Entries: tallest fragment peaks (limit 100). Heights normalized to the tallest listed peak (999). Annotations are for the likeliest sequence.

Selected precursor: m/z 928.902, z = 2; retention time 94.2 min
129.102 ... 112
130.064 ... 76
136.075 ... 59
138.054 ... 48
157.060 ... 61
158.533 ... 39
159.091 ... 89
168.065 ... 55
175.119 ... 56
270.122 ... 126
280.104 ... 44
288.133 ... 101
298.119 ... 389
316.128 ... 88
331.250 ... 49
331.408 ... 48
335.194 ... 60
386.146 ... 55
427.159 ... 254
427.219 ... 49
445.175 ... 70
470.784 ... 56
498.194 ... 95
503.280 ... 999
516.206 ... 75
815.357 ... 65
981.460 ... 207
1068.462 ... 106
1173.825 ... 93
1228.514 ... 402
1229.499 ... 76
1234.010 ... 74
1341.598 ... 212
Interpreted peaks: 335.194 (y3), 503.280 (y5), 981.460 (y9), 1228.514 (y11), 1341.598 (y12), 316.128 (b2), 445.175 (b3), 516.206 (b4), 129.102 (y1-H2O), 298.119 (b2-H2O), 427.159 (b3-H2O), 498.194 (b4-H2O), 288.133 (a2), 136.075 (Imm-Y), 159.091 (Imm-W)
Best hit: EWEALC(+57.02)SYEADPASTK - very likely, 90%
Modifications: carbamidomethylation on C6; Elemental formula: C80H117N19O30S; Backbone bonds with an ion: 7 of 15; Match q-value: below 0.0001; Protein's organism: Mytilus edulis; Neutral mass: 1855.789 Da; Order not fixed by the main ion series: E1-W2, C6-S7, Y8-D11, P12-A13, S14-K16

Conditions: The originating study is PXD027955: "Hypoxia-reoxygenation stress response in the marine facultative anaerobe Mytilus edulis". The sample is from Mytilus edulis. The protein sample was treated with trypsin for digestion. For these measurements the instrument was Q Exactive.